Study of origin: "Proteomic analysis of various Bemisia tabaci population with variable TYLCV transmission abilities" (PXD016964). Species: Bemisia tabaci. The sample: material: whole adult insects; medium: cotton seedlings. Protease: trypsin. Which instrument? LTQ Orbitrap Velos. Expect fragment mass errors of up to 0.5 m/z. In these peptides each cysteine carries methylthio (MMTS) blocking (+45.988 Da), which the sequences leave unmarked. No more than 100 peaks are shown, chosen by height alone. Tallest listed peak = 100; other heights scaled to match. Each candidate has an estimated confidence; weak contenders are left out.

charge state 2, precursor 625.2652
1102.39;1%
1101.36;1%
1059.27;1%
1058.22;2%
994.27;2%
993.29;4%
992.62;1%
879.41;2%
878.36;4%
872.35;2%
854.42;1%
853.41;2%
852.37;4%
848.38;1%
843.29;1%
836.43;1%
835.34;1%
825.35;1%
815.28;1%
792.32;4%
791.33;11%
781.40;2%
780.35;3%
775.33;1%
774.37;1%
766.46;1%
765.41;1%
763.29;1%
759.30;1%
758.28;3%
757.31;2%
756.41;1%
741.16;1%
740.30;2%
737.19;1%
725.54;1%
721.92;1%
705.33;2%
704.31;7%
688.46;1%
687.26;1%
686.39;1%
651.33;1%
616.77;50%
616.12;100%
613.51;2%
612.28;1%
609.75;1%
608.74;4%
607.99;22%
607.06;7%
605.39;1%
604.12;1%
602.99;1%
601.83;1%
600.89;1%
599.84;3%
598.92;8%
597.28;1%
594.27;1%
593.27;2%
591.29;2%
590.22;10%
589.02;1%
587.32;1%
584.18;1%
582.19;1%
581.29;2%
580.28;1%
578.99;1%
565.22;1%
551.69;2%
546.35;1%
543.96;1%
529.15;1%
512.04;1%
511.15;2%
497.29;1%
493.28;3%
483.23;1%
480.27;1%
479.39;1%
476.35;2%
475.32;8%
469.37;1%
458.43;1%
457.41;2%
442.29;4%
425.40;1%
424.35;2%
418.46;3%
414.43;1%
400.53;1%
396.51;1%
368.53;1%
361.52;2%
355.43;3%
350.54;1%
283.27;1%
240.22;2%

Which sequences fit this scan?
QQDSSNDGGWR
Chance of being right: 99%
Other contenders: none close

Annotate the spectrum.
240.22 (b2-NH3), 418.46 (y3), 442.29 (b4-NH3), 475.32 (y4), 476.35 (y4 M+1), 590.22 (y5), 591.29 (y5 M+1), 616.12 (precursor-H2O 2+), 704.31 (y6), 705.33 (y6 M+1), 758.28 (b7-NH3), 759.30 (b7-NH3 M+1), 791.33 (y7), 792.32 (y7 M+1), 872.35 (b9-NH3), 878.36 (y8), 879.41 (y8 M+1), 993.29 (y9), 994.27 (y9 M+1)

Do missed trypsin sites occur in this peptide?
No missed sites.

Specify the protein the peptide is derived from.
Dicer (A0A067ZU11), residues 80 to 90 (not unique: other genes encoding it, 1).

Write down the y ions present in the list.
y3, y4, y5, y6, y7, y8 and y9.